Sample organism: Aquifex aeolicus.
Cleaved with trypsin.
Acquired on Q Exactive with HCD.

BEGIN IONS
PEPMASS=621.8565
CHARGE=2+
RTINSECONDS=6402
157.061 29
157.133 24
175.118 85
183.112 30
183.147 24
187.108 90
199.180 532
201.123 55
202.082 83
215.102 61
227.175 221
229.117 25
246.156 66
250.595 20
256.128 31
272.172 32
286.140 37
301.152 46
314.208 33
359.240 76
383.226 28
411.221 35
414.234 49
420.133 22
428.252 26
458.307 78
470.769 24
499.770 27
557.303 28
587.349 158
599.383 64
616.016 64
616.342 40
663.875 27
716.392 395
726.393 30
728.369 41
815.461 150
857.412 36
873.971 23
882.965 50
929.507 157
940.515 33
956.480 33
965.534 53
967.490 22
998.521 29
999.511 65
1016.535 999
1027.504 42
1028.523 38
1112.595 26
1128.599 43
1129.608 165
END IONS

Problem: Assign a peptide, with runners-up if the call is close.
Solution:
1. ILSNVEEVLAR (prob. 99%)

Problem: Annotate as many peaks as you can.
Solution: 175.118 y1+, 246.156 y2+, 359.240 y3+, 458.307 y4+, 587.349 y5+, 716.392 y6+, 815.461 y7+, 929.507 y8+, 1016.535 y9+, 227.175 b2+, 314.208 b3+, 428.252 b4+, 998.521 y9-H2O+, 999.511 y9-NH3+, 499.770 y9-H2O++, 1112.595 y10-NH3+, 411.221 b4-NH3+, 199.180 a2+, 183.112 LS-H2O internal, 201.123 LS internal, 202.082 SN internal, 229.117 VE internal, 301.152 SNV internal, 414.234 LSNV internal

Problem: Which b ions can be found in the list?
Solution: b2, b3 and b4.

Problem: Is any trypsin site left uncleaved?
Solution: Zero missed sites.